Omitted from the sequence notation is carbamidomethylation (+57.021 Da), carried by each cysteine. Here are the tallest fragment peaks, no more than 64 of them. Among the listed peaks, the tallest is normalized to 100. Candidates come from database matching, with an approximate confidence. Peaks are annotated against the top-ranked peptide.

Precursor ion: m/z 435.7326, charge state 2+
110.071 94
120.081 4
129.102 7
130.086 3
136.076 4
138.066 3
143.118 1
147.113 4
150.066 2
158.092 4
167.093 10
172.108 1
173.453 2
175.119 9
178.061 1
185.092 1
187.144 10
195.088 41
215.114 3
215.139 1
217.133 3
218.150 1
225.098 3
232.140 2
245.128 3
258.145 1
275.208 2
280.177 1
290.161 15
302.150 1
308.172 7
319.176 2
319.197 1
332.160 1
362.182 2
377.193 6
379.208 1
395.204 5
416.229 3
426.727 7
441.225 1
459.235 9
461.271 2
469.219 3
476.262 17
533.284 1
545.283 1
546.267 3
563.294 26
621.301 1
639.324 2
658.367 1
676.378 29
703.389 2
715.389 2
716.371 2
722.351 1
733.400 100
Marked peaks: 175.119 = y1 +R, 232.140 = y2 +G, 379.208 = y3 +F, 476.262 = y4 +P, 563.294 = y5 +S, 676.378 = y6 +L, 733.400 = y7 +G, 195.088 = b2 +HG, 308.172 = b3 +L, 395.204 = b4 +S, 639.324 = b6 +PF, 158.092 = y1-NH3, 215.114 = y2-NH3, 362.182 = y3-NH3, 459.235 = y4-NH3, 545.283 = y5-H2O, 546.267 = y5-NH3, 658.367 = y6-H2O, 715.389 = y7-H2O, 716.371 = y7-NH3, 290.161 = b3-H2O, 377.193 = b4-H2O, 167.093 = a2, 280.177 = a3, 426.727 = prec-H2O++, 185.092 = internal-SP, 217.133 = internal-PF-CO, 245.128 = internal-PF, 258.145 = internal-GLS, 302.150 = internal-PFG, 332.160 = internal-SPF, 110.071 = immonium H, 120.081 = immonium F
Sequences that fit:
* HGLSPFGR 99%
PTMs: none; Error: -0.2 ppm; Intensity explained: 86%; Backbone bonds with an ion: 7 of 7; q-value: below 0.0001; Protein match: Glutamyl-tRNA(Gln) amidotransferase subunit A (gatA, A0AA86AK34); Residues: 91-98; Neutral mass: 869.451 Da

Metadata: Species in the dataset: Sulfurospirillum multivorans and Sulfurospirillum cavolei NBRC 109482. Cells lysed by bead mill; crude extract run briefly into SDS gel, band excised, reduced, alkylated, trypsin digested, ZipTip desalted; nano-LC C18 90 min gradient, Orbitrap Fusion DDA with HCD. Experimental condition: material: cells; extract: crude extract, short SDS gel cleanup. The sample was digested using trypsin. Measured on Orbitrap Fusion (HCD).